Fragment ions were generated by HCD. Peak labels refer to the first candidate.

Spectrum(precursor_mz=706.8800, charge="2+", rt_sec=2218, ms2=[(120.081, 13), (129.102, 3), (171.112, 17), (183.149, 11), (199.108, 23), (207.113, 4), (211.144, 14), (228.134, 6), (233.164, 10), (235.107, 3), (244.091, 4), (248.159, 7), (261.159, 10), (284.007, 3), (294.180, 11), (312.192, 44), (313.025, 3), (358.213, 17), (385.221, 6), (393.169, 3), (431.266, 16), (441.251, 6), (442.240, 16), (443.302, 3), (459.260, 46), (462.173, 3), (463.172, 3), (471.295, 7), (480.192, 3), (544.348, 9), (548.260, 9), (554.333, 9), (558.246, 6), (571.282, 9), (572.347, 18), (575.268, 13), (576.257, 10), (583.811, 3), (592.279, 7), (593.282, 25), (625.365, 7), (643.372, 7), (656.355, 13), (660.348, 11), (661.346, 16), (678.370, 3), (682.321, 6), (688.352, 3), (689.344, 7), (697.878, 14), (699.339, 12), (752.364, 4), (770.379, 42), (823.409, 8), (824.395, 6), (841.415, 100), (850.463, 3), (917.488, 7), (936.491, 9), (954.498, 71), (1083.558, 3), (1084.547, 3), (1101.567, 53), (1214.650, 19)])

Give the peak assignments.
248.159: y2
385.221: y3
442.240: y4
571.282: y5
699.339: y6
770.379: y7
841.415: y8
954.498: y9
1101.567: y10
1214.650: y11
656.355: y12++
199.108: b2
312.192: b3
459.260: b4
572.347: b5
129.102: y1-H2O
682.321: y6-NH3
752.364: y7-H2O
823.409: y8-H2O
824.395: y8-NH3
936.491: y9-H2O
1083.558: y10-H2O
1084.547: y10-NH3
294.180: b3-H2O
441.251: b4-H2O
554.333: b5-H2O
625.365: b6-H2O
171.112: a2
431.266: a4
544.348: a5
697.878: prec-H2O++
183.149: int PL-CO
211.144: int PL
233.164: int LF-CO
261.159: int LF
358.213: int PLF
471.295: int PLFI
120.081: imm F

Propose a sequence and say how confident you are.
TPLFIAAQEGHTK
Posterior probability: 99%
Runners-up: none